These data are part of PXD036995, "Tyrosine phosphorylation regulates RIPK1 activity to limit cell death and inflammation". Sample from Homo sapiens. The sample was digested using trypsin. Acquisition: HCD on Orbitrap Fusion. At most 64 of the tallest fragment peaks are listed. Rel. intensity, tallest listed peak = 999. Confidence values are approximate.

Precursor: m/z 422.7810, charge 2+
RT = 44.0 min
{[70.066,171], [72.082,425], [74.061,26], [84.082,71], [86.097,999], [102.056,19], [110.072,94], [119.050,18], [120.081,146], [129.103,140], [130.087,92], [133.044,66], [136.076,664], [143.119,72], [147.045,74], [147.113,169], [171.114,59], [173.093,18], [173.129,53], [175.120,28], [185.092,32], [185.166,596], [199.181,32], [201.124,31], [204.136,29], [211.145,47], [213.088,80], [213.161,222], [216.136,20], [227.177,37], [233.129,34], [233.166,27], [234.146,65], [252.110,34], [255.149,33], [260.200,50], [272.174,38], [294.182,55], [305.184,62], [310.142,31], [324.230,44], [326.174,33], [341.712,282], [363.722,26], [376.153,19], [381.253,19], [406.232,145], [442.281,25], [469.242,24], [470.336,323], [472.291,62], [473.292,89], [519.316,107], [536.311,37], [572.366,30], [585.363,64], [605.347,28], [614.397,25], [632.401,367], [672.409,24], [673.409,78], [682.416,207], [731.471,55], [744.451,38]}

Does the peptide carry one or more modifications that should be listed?
No, none.

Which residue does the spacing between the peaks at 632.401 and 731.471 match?
The step is 99.070; valine (V) has residue mass 99.068 and matches it.

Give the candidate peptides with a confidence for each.
LVLLTASK
Assignment confidence: 99%

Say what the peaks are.
immonium L/I	86.097
a2	185.166
immonium V	72.082
y6	632.401
b2	213.161
y1	147.113
y4	406.232
y1-H2O	129.103
y5	519.316
y1-NH3	130.087
immonium K-NH3	84.082
y2	234.146
y3	305.184
y7	731.471
LL internal	227.177
LL-CO internal	199.181
immonium T	74.061
y2-H2O	216.136
TA internal	173.093
Likely co-fragmented peptide: YPDPLIK/2 at m/z 423.24, with y2 260.200, b3 376.153, y4 470.336, y5 585.363, y6 682.416